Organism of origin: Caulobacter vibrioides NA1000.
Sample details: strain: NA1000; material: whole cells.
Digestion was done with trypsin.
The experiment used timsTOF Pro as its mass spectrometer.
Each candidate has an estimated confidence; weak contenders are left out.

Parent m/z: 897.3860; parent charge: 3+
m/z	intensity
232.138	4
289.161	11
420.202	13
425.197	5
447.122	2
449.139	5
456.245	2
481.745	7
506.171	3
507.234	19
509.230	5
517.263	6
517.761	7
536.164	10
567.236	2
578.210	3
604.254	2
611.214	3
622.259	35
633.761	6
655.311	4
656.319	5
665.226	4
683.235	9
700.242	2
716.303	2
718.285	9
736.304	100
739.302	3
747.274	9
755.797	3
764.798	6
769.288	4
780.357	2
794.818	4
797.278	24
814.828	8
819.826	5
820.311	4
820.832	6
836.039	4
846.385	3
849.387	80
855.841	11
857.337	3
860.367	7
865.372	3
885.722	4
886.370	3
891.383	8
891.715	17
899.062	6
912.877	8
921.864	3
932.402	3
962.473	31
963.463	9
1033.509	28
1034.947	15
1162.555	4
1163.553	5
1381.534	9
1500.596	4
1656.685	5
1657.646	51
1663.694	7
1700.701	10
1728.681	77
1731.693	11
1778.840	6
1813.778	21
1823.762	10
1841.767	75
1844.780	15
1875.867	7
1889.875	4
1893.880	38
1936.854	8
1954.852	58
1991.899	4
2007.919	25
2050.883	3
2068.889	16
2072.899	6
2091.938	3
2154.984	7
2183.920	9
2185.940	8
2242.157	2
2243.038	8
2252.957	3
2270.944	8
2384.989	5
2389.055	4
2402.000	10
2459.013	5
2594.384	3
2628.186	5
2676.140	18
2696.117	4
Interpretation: ADDM[Oxidation]SFNPTRDDFEALLNDSMGGR
Confidence: 99%
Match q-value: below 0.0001
Protein match: 30S ribosomal protein S1 (CCNA_03702, A0A0H3CCW5)
Species: Caulobacter vibrioides
Neutral mass: 2689.136 Da
Identified fragments: 232.138: y2 | 289.161: y3 | 420.202: y4 | 425.197: y8^2 | 449.139: b4 | 456.245: int(LLND) | 481.745: y9^2 | 507.234: y5 | 517.263: y10^2 | 517.761: y10^2 13C | 536.164: b5 | 567.236: b10-H2O^2 | 604.254: y6-H2O | 622.259: y6 | 633.761: b11^2 | 655.311: y12^2 | 665.226: b6-H2O | 683.235: b6 | 736.304: y7 | 755.797: b13-H2O^2 | 764.798: b13^2 | 797.278: b7 | 820.311: b14-H2O^2 | 849.387: y8 | 855.841: b15-H2O^2 | 891.383: precursor-H2O^3 | 891.715: precursor-NH3^3 | 912.877: b16-NH3^2 | 962.473: y9 | 1033.509: y10 | 1034.947: b18^2 | 1162.555: y11 | 1163.553: y11 13C | 1381.534: b12 | 1657.646: b14 | 1728.681: b15 | 1813.778: a16 | 1823.762: b16-H2O | 1841.767: b16 | 1875.867: y17-H2O | 1893.880: y17 | 1936.854: b17-H2O | 1954.852: b17 | 2007.919: y18 | 2050.883: b18-H2O | 2068.889: b18 | 2154.984: y19 | 2183.920: b19 | 2252.957: b20-H2O | 2270.944: b20 | 2384.989: b21-NH3 | 2389.055: y21 | 2402.000: b21 | 2459.013: b22